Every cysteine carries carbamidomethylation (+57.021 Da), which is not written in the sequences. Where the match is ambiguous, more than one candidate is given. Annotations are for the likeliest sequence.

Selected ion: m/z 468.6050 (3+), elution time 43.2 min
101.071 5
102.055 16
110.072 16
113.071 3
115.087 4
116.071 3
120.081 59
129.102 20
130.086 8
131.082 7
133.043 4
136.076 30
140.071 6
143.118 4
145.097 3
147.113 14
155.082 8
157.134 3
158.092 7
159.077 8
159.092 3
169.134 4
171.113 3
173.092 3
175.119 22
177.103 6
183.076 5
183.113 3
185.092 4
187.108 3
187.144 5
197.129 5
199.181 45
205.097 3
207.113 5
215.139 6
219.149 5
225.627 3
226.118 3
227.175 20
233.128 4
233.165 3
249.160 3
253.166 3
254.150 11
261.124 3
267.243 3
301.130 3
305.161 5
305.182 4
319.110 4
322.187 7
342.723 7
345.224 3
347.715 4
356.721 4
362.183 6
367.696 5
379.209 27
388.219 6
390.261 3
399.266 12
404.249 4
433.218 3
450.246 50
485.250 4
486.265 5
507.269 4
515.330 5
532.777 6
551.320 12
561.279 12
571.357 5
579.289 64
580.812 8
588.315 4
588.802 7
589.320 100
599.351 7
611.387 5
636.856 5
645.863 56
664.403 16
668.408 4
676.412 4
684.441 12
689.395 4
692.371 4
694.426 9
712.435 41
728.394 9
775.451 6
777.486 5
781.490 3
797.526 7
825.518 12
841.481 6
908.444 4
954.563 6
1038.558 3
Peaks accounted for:
y1 +R	175.119
y2 +F	322.187
y3 +G	379.209
y4 +A	450.246
y4(2+)	225.627
y5 +E	579.289
y6 +I	692.371
y8 +DT	908.444
y9(2+) +R	532.777
y10(2+) +L	589.320
y11(2+) +L	645.863
b2 +LL	227.175
b5 +LRD	611.387
b6 +T	712.435
b6(2+)	356.721
b7 +I	825.518
b8 +E	954.563
y1-NH3	158.092
y2-NH3	305.161
y3-NH3	362.183
y4-NH3	433.218
y5-H2O	561.279
y10-NH3(2+)	580.812
y11-H2O(2+)	636.856
b6-H2O	694.426
b6-H2O(2+)	347.715
a2	199.181
a6	684.441
a7	797.526
internal GF-CO	177.103
internal TI-CO	187.144
internal TI-H2O	197.129
internal GF	205.097
internal TI	215.139
internal LRDT	486.265
imm(E)	102.055
imm(F)	120.081
Possible identities:
#1 LLLRDTIEAGFR, probability 0.99
Modified residues: none | Intensity explained: 64% | Cleavages seen: 11 of 11 | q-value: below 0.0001 | Taxon: Cupriavidus necator

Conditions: The biological source of the sample is Cupriavidus necator H16. The proteins underwent trypsin digestion. How were the spectra acquired? On Q Exactive HF, using HCD.